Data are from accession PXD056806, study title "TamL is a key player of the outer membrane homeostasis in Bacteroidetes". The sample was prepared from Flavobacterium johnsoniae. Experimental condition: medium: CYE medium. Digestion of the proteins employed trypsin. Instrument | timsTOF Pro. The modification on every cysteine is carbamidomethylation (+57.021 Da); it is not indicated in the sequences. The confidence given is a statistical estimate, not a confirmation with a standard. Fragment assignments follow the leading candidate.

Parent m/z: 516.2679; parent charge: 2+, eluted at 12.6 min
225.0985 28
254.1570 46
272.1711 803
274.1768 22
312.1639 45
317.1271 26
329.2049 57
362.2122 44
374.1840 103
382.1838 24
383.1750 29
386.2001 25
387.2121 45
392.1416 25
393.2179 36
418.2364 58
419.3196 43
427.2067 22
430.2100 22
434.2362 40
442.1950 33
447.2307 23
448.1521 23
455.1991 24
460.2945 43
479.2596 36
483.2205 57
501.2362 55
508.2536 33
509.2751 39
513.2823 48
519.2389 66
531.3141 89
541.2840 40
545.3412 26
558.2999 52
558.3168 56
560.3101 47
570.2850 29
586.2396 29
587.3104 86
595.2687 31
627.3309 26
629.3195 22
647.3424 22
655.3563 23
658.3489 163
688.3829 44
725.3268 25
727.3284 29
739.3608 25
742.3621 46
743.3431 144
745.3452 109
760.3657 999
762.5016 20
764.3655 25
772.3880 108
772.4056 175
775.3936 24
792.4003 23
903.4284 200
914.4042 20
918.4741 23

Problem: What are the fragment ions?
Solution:
  272.1711 y2
  587.3104 y5
  658.3489 y6
  772.3880 y7
  903.4284 y8
  374.1840 b3
  558.2999 b5
  760.3657 b7
  570.2850 y5-NH3
  427.2067 b4-H2O
  541.2840 b5-NH3
  627.3309 b6-H2O
  742.3621 b7-H2O
  743.3431 b7-NH3
  317.1271 internal MNA
  386.2001 internal NALS
  430.2100 internal MNAL

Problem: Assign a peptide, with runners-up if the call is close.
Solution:
  KMNALSDPR	firm, 99%

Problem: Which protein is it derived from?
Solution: RagB/SusD domain protein (Fjoh_0404, A5FMX2), residues 288 to 296.

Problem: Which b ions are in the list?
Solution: b3, b5 and b7.